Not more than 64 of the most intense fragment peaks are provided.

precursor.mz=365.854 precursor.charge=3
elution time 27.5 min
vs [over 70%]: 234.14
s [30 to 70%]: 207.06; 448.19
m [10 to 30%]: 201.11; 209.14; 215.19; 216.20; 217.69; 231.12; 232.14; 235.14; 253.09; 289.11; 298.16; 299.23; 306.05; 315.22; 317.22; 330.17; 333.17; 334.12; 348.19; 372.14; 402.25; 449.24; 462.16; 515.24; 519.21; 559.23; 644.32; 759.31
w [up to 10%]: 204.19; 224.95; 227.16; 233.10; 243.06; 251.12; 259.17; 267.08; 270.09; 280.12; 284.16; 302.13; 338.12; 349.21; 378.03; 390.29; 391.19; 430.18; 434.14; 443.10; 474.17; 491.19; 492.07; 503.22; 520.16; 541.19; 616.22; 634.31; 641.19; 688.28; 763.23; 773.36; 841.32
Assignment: KWFGEDVSK (99%)
Calculated mass: 1094.5397 Da
Bonds covered: 5 of 8
Protein match: L-cystine-binding protein TcyA (tcyA, P42199)
Species: Bacillus subtilis
Identified fragments:
- y2 +SK, 234.14
- y3 +V, 333.17
- y4 +D, 448.19
- y5^2 +E, 289.11
- y6 +G, 634.31
- b3 +KWF, 462.16
- b4 +G, 519.21
- b6 +ED, 763.23
- y5-18^2, 280.12
- b2-17, 298.16
- b4-18^2, 251.12
- a3, 434.14
- b2 or y3-18, 315.22
- y4+i, 449.24
- b4+i, 520.16

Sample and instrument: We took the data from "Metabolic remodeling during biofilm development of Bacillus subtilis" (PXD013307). The biological material was derived from Bacillus subtilis subsp. subtilis NCIB 3610 = ATCC 6051 = DSM 10. Recorded for this sample: strain: NCIB 3610; material: pellicle biofilm cells; time: 28 h. Proteolysis was carried out with trypsin. Fragmentation was carried out by HCD. MS2 resolution: low (0.5 m/z tolerance).